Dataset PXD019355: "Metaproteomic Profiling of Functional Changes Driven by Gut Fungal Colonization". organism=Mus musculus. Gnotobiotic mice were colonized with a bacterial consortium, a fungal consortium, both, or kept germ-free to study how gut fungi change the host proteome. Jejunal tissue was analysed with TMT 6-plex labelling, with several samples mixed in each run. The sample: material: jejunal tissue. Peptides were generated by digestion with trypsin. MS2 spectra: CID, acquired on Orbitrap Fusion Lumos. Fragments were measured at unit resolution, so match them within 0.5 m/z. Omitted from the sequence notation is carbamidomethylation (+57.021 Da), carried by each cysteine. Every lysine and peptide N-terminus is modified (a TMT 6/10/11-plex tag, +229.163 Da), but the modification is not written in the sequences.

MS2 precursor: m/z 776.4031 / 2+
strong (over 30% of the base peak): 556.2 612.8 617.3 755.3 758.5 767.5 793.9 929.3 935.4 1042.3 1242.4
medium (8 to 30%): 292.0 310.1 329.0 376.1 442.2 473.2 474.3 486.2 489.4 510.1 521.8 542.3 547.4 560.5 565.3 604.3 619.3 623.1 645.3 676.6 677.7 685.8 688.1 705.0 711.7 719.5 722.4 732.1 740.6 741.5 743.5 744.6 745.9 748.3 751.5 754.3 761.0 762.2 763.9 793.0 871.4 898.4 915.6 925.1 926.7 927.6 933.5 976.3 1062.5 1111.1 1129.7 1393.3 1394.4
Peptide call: NSWPSQISLQY [99%]
PTMs: only the fixed ones | Elemental formula: C68[13C]4H107N16[15N]O21 | Matched intensity: 32% | Bonds covered: 5 of 10 | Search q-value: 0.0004 | Source protein: Chymotrypsin-like elastase family member 1 (Cela1, Q91X79) | Observed mass: 1550.792 Da | Termini: one end was not made by the enzyme | Stretches of unproven order: N1-W3, P4-S5, S8-L9, Q10-Y11
Peak identities: 617.3: b3 | 935.4: y8 | 767.5: prec-H2O^2+ | 1042.3: b7 | 1242.4: b9 | 929.3: b6 | 510.1: y4 | 751.5: y6 | 310.1: y2 | 623.1: y5 | 292.0: y2-H2O